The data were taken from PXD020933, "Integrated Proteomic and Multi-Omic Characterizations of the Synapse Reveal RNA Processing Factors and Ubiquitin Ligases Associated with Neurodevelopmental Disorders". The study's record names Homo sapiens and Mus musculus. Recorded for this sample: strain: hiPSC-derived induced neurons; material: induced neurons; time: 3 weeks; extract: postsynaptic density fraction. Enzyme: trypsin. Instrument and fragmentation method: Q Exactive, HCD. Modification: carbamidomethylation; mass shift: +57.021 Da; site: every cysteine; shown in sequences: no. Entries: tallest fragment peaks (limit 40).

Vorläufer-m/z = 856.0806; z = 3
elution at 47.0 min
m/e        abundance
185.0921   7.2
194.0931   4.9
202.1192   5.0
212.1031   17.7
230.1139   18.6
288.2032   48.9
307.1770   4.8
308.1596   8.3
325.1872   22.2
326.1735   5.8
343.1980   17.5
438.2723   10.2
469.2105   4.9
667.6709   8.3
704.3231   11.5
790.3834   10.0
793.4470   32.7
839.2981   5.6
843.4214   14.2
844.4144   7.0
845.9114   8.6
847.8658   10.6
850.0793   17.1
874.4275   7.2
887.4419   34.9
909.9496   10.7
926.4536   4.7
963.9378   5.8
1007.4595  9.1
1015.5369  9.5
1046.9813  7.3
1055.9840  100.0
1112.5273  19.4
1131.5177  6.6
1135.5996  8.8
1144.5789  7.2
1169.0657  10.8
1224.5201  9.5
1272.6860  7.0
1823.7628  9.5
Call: QTILPSCSYEDKEKPNCLDLR
Confidence: secure, 99%
Close rivals: n/a
Elemental formula: C108H176N30O38S2
Intensity explained: 64%
Observed mass: 2565.220 Da
Assigned peaks:
288.2032: y2
202.1192: y3++
790.3834: y6
1015.5369: y8
1144.5789: y9
1272.6860: y10
963.9378: y15++
1007.4595: y16++
1055.9840: y17++
1112.5273: y18++
1169.0657: y19++
230.1139: b2
343.1980: b3
1046.9813: y17-H2O++
212.1031: b2-H2O
325.1872: b3-H2O
326.1735: b3-NH3
438.2723: b4-H2O
1131.5177: b19-NH3++
850.0793: p-H2O+++
185.0921: internal PS